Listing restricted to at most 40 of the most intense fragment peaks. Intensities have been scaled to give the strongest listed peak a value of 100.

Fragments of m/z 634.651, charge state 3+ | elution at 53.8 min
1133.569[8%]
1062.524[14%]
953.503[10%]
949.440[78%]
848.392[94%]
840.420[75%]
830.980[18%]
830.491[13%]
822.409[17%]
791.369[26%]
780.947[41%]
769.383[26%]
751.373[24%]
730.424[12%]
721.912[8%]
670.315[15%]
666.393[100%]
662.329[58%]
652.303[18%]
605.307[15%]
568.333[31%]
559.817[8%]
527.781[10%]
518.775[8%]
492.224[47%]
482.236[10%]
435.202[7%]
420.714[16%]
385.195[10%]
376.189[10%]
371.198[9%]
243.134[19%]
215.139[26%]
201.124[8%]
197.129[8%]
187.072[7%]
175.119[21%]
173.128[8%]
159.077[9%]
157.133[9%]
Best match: SGHSLSTVAITGEGLGMER
How sure: very strong, 99%
Share of listed intensity explained: 72%
Cleavages seen: 12 of 18
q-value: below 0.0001
Protein match: Peptidase U62, modulator of DNA gyrase (Pden_2687, A1B5I0)
Labelled peaks: 848.392 is y_8 | 949.440 is y_9 | 840.420 is b_9 | 662.329 is y_6 | 492.224 is y_4 | 769.383 is b_8 | 215.139 is internal IT | 791.369 is y_7 | 751.373 is b_8-H2O | 175.119 is y_1 | 652.303 is b_7-H2O | 822.409 is b_9-H2O | 420.714 is b_9(2+) | 670.315 is b_7 | 605.307 is y_5 | 1062.524 is y_10 | 953.503 is b_10 | 482.236 is b_5 | 527.781 is b_11(2+) | 385.195 is b_8(2+) | 376.189 is b_8-H2O(2+) | 159.077 is internal TG | 1133.569 is y_11 | 201.124 is internal SL | 518.775 is b_11-H2O(2+) | 173.128 is internal SL-CO | 197.129 is internal IT-H2O | 187.072 is internal GE | 435.202 is y_3

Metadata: The specimen is from Paracoccus denitrificans SD1. Recorded for this sample: material: cells. enzyme=trypsin. MS2 spectra: HCD, acquired on Orbitrap Exploris 480.